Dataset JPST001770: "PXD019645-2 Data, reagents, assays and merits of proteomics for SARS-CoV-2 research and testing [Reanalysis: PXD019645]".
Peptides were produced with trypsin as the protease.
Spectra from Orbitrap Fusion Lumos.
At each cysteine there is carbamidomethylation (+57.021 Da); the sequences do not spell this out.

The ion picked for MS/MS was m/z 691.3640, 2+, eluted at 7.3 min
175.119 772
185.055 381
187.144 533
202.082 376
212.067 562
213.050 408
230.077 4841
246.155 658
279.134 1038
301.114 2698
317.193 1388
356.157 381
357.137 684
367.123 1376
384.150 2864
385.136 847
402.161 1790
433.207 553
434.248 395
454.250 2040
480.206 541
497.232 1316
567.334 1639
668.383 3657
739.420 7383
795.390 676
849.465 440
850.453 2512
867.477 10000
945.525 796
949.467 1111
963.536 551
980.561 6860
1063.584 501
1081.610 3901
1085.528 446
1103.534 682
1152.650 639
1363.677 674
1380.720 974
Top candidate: DNATLQATLHAAR (0.99)
Explained intensity: 83%
Backbone bonds with an ion: 11 of 12
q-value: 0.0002
Precursor neutral mass: 1380.713 Da
Order taken from the database: D1-N2
What each peak is: 175.119 (y1), 202.082 (a2), 212.067 (b2-H2O), 213.050 (b2-NH3), 230.077 (b2), 246.155 (y2), 301.114 (b3), 317.193 (y3), 384.150 (b4-H2O), 385.136 (b4-NH3), 402.161 (b4), 454.250 (y4), 497.232 (b5-H2O), 567.334 (y5), 668.383 (y6), 739.420 (y7), 849.465 (y8-H2O), 850.453 (y8-NH3), 867.477 (y8), 963.536 (y9-NH3), 980.561 (y9), 1081.610 (y10), 1152.650 (y11)